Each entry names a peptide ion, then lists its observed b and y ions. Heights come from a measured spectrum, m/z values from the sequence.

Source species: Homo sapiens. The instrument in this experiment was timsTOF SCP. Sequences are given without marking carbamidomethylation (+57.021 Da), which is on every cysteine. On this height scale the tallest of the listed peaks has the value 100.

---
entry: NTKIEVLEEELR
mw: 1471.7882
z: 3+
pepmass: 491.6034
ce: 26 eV
moz: [288.2030, 344.1928, 394.7111, 417.2456, 457.2769, 546.2882, 586.3195, 593.3035, 629.3561, 675.3308, 685.3879, 788.4149]
abundance: [100, 54, 87, 87, 63, 79, 63, 22, 78, 85, 62, 98]
annotation: ["y2", "b3", "y6^2+", "y3", "b4", "y4", "b5", "b10^2+", "y10^2+", "y5", "b6", "y6"]

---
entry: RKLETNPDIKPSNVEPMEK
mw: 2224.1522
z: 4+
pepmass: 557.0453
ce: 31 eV
moz: [314.6925, 371.7140, 398.2874, 407.1959, 420.2403, 504.2487, 515.7473, 527.3300, 534.2958, 579.7948, 628.3777, 633.2913, 636.3369, 732.3597, 742.3767, 742.4206, 747.4072, 799.3981, 846.4026, 861.4626, 933.4346, 954.5003, 1030.4874, 1067.5844, 1195.6793]
abundance: [77, 100, 43, 68, 90, 89, 90, 47, 64, 87, 44, 62, 72, 43, 78, 67, 43, 32, 59, 69, 31, 100, 32, 59, 69]
annotation: ["b5^2+", "b6^2+", "b3", "y3", "b7^2+", "y4", "y9^2+", "b4", "b9^2+", "y10^2+", "b5", "y5", "y11^2+", "y6", "y13^2+", "b6", "b13^2+", "y14^2+", "y7", "b15^2+", "y8", "b8", "y9", "b9", "b10"]

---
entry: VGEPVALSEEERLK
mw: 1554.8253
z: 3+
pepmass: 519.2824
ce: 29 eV
moz: [286.1397, 337.6952, 383.1925, 416.2980, 445.7325, 482.2609, 502.2746, 537.7931, 545.3406, 553.2980, 587.3273, 635.8537, 666.3821, 674.3832, 728.8857, 803.4258, 882.4567, 890.4578, 1003.5419, 1074.5790]
abundance: [42, 15, 39, 16, 28, 25, 46, 33, 33, 19, 35, 100, 14, 34, 19, 24, 18, 27, 15, 21]
annotation: ["b3", "y5^2+", "b4", "y3", "y7^2+", "b5", "y8^2+", "y9^2+", "y4", "b6", "y10^2+", "y11^2+", "b7", "y5", "y13^2+", "y6", "b9", "y7", "y8", "y9"]

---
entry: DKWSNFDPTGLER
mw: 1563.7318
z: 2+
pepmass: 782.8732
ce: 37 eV
moz: [244.1292, 304.1616, 417.2456, 430.2085, 474.2671, 517.2405, 575.3148, 631.2834, 672.3675, 778.3519, 787.3945, 893.3788, 934.4629, 1048.5059, 1135.5378, 1321.6172]
abundance: [16, 23, 22, 59, 41, 37, 15, 10, 100, 37, 26, 43, 32, 17, 22, 16]
annotation: ["b2", "y2", "y3", "b3", "y4", "b4", "y5", "b5", "y6", "b6", "y7", "b7", "y8", "y9", "y10", "y11"]

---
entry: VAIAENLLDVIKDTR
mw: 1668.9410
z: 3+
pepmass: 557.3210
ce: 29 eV
moz: [276.1666, 355.2340, 391.1936, 480.2797, 593.8431, 632.3726, 658.3644, 693.8830, 731.4410, 750.4250, 846.4680, 959.5520]
abundance: [63, 100, 57, 97, 77, 45, 70, 75, 37, 74, 54, 44]
annotation: ["y2", "b4", "y3", "y8^2+", "y10^2+", "y5", "y11^2+", "y12^2+", "y6", "y13^2+", "y7", "y8"]

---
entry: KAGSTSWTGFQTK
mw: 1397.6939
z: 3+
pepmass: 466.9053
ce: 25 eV
moz: [341.1819, 376.2191, 445.2405, 523.2875, 528.2615, 532.2725, 580.3090, 626.8015, 681.3566, 718.3519, 867.4359]
abundance: [54, 30, 23, 24, 36, 51, 58, 41, 100, 48, 5]
annotation: ["y6^2+", "y3", "b5", "y4", "y9^2+", "b6", "y5", "b12^2+", "y6", "b7", "y7"]

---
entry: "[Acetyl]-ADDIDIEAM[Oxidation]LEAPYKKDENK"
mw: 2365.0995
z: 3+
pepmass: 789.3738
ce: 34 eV
moz: [344.1089, 457.1929, 511.2693, 841.4087, 924.4785, 955.4642, 1021.5313]
abundance: [100, 57, 16, 77, 72, 85, 62]
annotation: ["b3", "b4", "y8^2+", "y14^2+", "y7", "y16^2+", "y8"]

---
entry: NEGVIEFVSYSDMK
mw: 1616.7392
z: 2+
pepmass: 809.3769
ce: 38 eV
moz: [244.0928, 301.1143, 393.1802, 400.1827, 480.2122, 513.2667, 642.3093, 643.2756, 730.3076, 789.3777, 829.3760, 888.4462, 975.4782, 976.4445, 1105.4871, 1218.5710]
abundance: [64, 85, 43, 100, 35, 49, 21, 37, 63, 38, 36, 14, 29, 63, 26, 38]
annotation: ["b2", "b3", "y3", "b4", "y4", "b5", "b6", "y5", "y6", "b7", "y7", "b8", "b9", "y8", "y9", "y10"]

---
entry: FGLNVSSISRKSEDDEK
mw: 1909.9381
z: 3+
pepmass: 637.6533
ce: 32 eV
moz: [276.1554, 391.1823, 432.2242, 506.2093, 531.2905, 531.2925, 547.2596, 635.2519, 647.3177, 690.8337, 705.3566, 740.3679, 797.3893, 818.4023, 818.4407, 853.9314, 882.4421, 882.9236, 1006.4800]
abundance: [32, 43, 48, 50, 51, 48, 60, 50, 60, 55, 100, 62, 83, 38, 41, 51, 92, 45, 44]
annotation: ["y2", "y3", "b4", "y4", "b10^2+", "b5", "y9^2+", "y5", "y11^2+", "y12^2+", "b7", "y13^2+", "y14^2+", "b15^2+", "b8", "y15^2+", "y16^2+", "b16^2+", "y8"]

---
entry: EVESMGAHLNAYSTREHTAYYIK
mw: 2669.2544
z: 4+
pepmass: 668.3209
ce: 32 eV
moz: [229.1183, 423.2602, 586.3235, 641.3329, 657.3607, 684.8489, 758.4083, 766.3806, 801.8992, 858.9207, 915.4626, 983.9921, 1048.0214, 1139.5150]
abundance: [49, 57, 66, 59, 32, 40, 51, 53, 62, 47, 100, 72, 59, 35]
annotation: ["b2", "y3", "y4", "y10^2+", "y5", "y11^2+", "y6", "y12^2+", "y13^2+", "y14^2+", "y15^2+", "y16^2+", "y18^2+", "b11"]

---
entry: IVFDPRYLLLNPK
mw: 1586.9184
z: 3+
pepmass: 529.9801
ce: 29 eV
moz: [244.1656, 358.2085, 475.2551, 508.8162, 557.3426, 688.3903, 737.9245]
abundance: [85, 99, 86, 92, 100, 76, 50]
annotation: ["y2", "y3", "b4", "y8^2+", "y9^2+", "y11^2+", "y12^2+"]

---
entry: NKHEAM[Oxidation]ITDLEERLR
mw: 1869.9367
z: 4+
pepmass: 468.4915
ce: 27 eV
moz: [222.6557, 243.1452, 287.1770, 288.2030, 351.6983, 380.2041, 408.2403, 420.7053, 444.3041, 465.7538, 471.2291, 516.2776, 528.7426, 572.8196, 580.2838, 646.3373, 702.3893, 727.3192, 930.5003]
abundance: [62, 36, 66, 54, 100, 54, 49, 67, 35, 69, 59, 96, 73, 49, 52, 58, 41, 51, 17]
annotation: ["y3^2+", "b2", "y4^2+", "y2", "y5^2+", "b3", "y6^2+", "b7^2+", "y3", "y7^2+", "b8^2+", "y8^2+", "b9^2+", "y9^2+", "b5", "y10^2+", "y5", "b6", "y7"]